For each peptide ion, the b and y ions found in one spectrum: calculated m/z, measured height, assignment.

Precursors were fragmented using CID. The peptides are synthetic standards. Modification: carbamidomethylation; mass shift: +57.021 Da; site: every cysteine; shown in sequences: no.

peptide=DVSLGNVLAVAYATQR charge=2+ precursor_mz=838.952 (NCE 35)
302.135 1 b3
303.178 5 y2
404.225 19 y3
415.219 6 b4
440.238 3 y8++
472.240 9 b5
475.262 34 y4
546.314 6 y10++
586.283 6 b6
603.336 12 y11++
638.326 51 y5
685.352 25 b7
688.388 8 y13++
709.363 100 y6
731.904 53 y14++
781.438 29 y15++
798.436 40 b8
808.431 49 y7
869.473 13 b9
879.468 42 y8
968.541 29 b10
992.552 52 y9
1039.578 30 b11
1091.621 12 y10
1202.642 34 b12
1205.664 6 y11
1262.685 21 y12
1273.679 20 b13
1375.769 5 y13
1462.801 1 y14
1502.785 8 b15

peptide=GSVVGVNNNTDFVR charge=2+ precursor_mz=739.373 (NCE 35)
244.129 5 b3
274.187 6 y2
343.198 11 b4
400.219 5 b5
421.256 13 y3
433.212 1 y7++
490.233 2 y8++
499.287 10 b6
536.283 13 y4
539.767 2 y9++
568.278 7 y10++
613.330 4 b7
617.812 86 y11++
637.330 14 y5
667.347 11 y12++
727.373 2 b8
751.373 16 y6
841.416 3 b9
865.416 27 y7
942.464 4 b10
979.459 100 y8
1057.491 8 b11
1078.528 23 y9
1135.549 89 y10
1204.559 4 b12
1234.617 8 y11
1303.628 10 b13
1333.686 1 y12

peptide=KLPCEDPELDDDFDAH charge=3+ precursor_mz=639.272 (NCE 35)
227.114 6 y2
242.186 13 b2
245.108 1 y4++
302.622 1 y5++
339.239 2 b3
342.141 8 y3
360.135 1 y6++
372.173 1 b6++
417.649 7 y7++
420.700 7 b7++
474.191 46 y8++
485.221 24 b8++
489.209 22 y4
499.270 4 b4
541.763 80 b9++
587.238 27 y10++
599.276 55 b10++
604.236 24 y5
628.312 18 b5
644.752 1 y11++
656.790 16 b11++
709.273 5 y12++
714.303 18 b12++
719.263 48 y6
743.339 34 b6
787.838 5 b13++
789.288 2 y13++
834.290 100 y7
837.815 29 y14++
840.392 3 b7
845.351 10 b14++
880.870 3 b15++
894.357 2 y15++
947.374 22 y8
969.435 52 b8
1076.417 2 y9
1082.519 6 b9
1173.469 1 y10
1197.546 1 b10
1288.496 1 y11
1577.570 1 y13

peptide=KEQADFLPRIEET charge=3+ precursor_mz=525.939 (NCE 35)
193.605 1 b3++
229.124 1 b4++
249.108 5 y2
258.145 1 b2
286.637 1 b5++
324.172 1 y5++
360.172 7 b6++
372.698 32 y6++
378.151 2 y3
386.203 2 b3
416.714 71 b7++
429.240 3 y7++
457.241 1 b4
491.235 2 y4
502.774 2 y8++
543.291 5 b9++
560.288 1 y9++
572.267 22 b5
595.806 1 y10++
599.833 19 b10++
647.336 2 y5
664.354 47 b11++
719.336 85 b6
724.357 1 y12++
728.875 100 b12++
744.389 75 y6
832.420 27 b7
857.473 1 y7
1004.541 1 y8
1085.574 1 b9
1119.568 1 y9

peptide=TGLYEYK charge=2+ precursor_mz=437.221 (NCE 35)
147.113 2 y1
159.076 18 b2
272.160 22 b3
301.645 1 y4++
310.176 33 y2
358.187 11 y5++
386.697 1 y6++
564.266 13 b5
602.282 100 y4
715.366 55 y5
727.330 3 b6
772.388 18 y6

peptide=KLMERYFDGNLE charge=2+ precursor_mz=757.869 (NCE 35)
242.186 2 b2
261.145 6 y2
373.227 1 b3
375.187 1 y3
411.221 1 b6++
432.209 3 y4
484.755 3 b7++
502.269 3 b4
507.238 1 y8++
542.268 16 b8++
547.236 7 y5
570.779 4 b9++
571.759 2 y9++
627.800 35 b10++
637.280 2 y10++
658.370 9 b5
684.342 100 b11++
694.304 5 y6
821.434 7 b6
857.368 3 y7
968.502 17 b7
1013.469 10 y8
1083.529 42 b8
1140.551 5 b9
1142.511 6 y9
1254.594 8 b10
1273.552 17 y10
1367.678 2 b11
1386.636 15 y11

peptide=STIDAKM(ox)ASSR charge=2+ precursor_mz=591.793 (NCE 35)
175.119 2 y1
189.087 10 b2
262.151 11 y2
284.131 23 y5++
302.171 1 b3
348.179 2 y6++
349.183 22 y3
382.186 3 b7++
383.697 48 y7++
417.198 25 b4
420.220 37 y4
441.211 51 y8++
461.221 2 b9++
488.235 17 b5
497.753 98 y9++
548.277 26 y10++
567.255 100 y5
616.330 5 b6
695.350 60 y6
763.365 8 b7
766.388 80 y7
834.403 6 b8
881.415 68 y8
921.435 3 b9
994.499 15 y9
1008.467 4 b10

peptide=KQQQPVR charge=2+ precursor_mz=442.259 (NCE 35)
175.119 83 y1
250.153 2 y4++
257.143 7 b4++
257.161 7 b2
274.187 36 y2
305.669 5 b5++
314.182 10 y5++
355.203 14 b6++
371.240 15 y3
378.212 36 y6++
385.219 27 b3
499.299 15 y4
513.278 22 b4
610.331 29 b5
627.357 7 y5
709.399 100 b6
755.416 30 y6

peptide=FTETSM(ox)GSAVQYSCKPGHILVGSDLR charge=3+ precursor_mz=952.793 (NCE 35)
274.145 1 y5++
288.203 31 y2
378.166 2 b3
380.222 1 y7++
403.230 1 y3
479.214 4 b4
490.262 1 y4
505.293 1 y9++
547.283 10 y5
566.246 2 b5
582.330 13 y11++
646.352 17 y6
646.378 17 y12++
713.281 3 b6
726.393 13 y13++
759.436 22 y7
769.909 35 y14++
770.303 35 b7
847.363 2 b15++
851.441 43 y15++
857.335 8 b8
872.520 18 y8
895.890 1 b16++
915.470 52 y16++
928.372 7 b9
965.004 32 y17++
992.930 16 b18++
1000.523 42 y18++
1009.579 10 y9
1027.440 8 b10
1066.600 2 y10
1072.549 100 y20++
1155.499 20 b11
1155.548 20 b21++
1163.653 34 y11
1184.059 4 b22++
1291.748 2 y12
1318.562 6 b12
1405.594 1 b13
1538.811 2 y14
1565.625 1 b14
1693.720 3 b15
1701.874 1 y15
1829.933 1 y16
1847.794 1 b17

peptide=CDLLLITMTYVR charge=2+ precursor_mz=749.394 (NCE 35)
274.187 6 y2
276.065 6 b2
389.149 37 b3
437.251 24 y3
442.239 2 y7++
502.233 28 b4
538.298 32 y4
555.323 1 y9++
615.317 58 b5
669.339 42 y5
669.378 42 y11++
728.401 58 b6
770.387 100 y6
829.449 22 b7
883.471 88 y7
960.489 14 b8
996.555 67 y8
1061.537 13 b9
1109.639 18 y9
1222.723 8 y10
1224.600 2 b10
1323.669 9 b11
1337.750 1 y11

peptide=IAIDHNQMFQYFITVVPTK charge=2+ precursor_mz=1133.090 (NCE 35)
345.213 60 y3
413.239 11 b4
444.282 43 y4
534.310 3 y9++
535.758 23 b9++
543.350 11 y5
550.298 16 b5
598.340 20 y10++
599.787 20 b10++
644.398 46 y6
664.341 34 b6
737.394 2 y12++
757.482 41 y7
792.400 39 b7
801.423 15 y13++
858.445 25 y14++
861.919 23 b14++
904.550 52 y8
911.453 14 b15++
923.440 69 b8
926.974 78 y15++
984.488 100 y16++
1009.514 41 b17++
1067.614 54 y9
1070.509 44 b9
1076.548 31 y18++
1195.672 17 y10
1198.567 50 b10
1342.741 42 y11
1361.631 29 b11
1473.781 30 y12
1508.699 26 b12
1601.840 38 y13
1621.783 53 b13
1715.883 35 y14
1722.831 12 b14
1821.899 7 b15
1852.941 3 y15
1920.968 89 b16
1967.968 5 y16

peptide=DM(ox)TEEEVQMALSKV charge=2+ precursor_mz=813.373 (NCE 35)
246.181 5 y2
263.070 4 b2
333.213 24 y3
364.117 3 b3
438.255 1 y8++
446.297 22 y4
493.160 7 b4
517.334 20 y5
567.297 7 y10++
622.202 6 b5
631.818 4 y11++
648.375 15 y6
682.342 13 y12++
751.245 12 b6
754.834 100 b13++
776.433 20 y7
850.313 15 b7
875.502 11 y8
978.372 10 b8
1004.544 10 y9
1109.413 24 b9
1133.587 10 y10
1180.450 42 b10
1262.630 4 y11
1293.534 85 b11
1363.677 14 y12
1380.566 61 b12
1508.661 2 b13

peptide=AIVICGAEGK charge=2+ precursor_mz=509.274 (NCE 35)
147.113 9 y1
185.128 40 b2
204.134 19 y2
231.121 6 y5++
284.197 58 b3
311.137 8 y6++
333.177 22 y3
397.281 39 b4
404.214 19 y4
417.213 78 y8++
461.235 35 y5
557.312 17 b5
614.333 11 b6
621.266 54 y6
685.370 24 b7
734.350 79 y7
814.413 16 b8
833.419 100 y8
871.434 31 b9